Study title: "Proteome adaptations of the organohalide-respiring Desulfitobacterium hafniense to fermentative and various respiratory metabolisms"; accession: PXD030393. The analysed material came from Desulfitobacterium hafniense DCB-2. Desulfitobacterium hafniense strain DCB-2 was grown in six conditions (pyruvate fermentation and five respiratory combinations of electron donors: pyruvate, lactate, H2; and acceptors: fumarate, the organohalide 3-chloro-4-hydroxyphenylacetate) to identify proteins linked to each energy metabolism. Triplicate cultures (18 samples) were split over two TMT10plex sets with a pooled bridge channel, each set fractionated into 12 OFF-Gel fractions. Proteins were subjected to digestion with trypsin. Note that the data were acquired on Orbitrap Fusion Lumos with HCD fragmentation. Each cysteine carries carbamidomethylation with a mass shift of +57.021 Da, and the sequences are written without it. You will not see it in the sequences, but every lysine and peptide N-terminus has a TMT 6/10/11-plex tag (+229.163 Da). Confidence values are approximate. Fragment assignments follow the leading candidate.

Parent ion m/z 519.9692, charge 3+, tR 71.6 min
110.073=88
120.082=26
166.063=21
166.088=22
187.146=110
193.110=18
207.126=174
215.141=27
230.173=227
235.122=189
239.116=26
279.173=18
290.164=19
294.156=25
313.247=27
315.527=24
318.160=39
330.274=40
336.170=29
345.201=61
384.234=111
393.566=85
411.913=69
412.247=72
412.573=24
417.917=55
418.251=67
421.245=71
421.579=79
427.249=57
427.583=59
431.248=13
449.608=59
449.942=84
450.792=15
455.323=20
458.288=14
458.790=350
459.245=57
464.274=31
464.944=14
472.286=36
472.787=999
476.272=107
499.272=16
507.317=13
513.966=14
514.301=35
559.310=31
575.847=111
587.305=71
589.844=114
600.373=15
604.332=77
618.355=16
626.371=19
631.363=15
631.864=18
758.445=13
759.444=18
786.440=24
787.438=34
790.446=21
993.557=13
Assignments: imm H 110.07, imm F 120.08, y1 166.09, tag ion 230.17, y2 279.17, int PHT-18 318.16, int PHT 336.17, b1 345.20, a2 431.25, b2 459.25, b4-17^2 464.27, b4^2 472.79, y4-18 499.27, p-18^3 513.97, a3 559.31, b3 587.31, b6^2 589.84, int NQK 600.37, b7-18^2 631.36, b7-18^2 isotope 631.86
Candidate: DNQKPHTLF (0.99)
PTMs: only the fixed ones
Calculated monoisotopic mass: 1556.8717 Da
Mass error: +9.0 ppm
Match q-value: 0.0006
Protein's organism: Desulfitobacterium hafniense
Neutral mass: 1556.886 Da
Termini: one end was not made by the enzyme
Order not fixed by the main ion series: P5-H6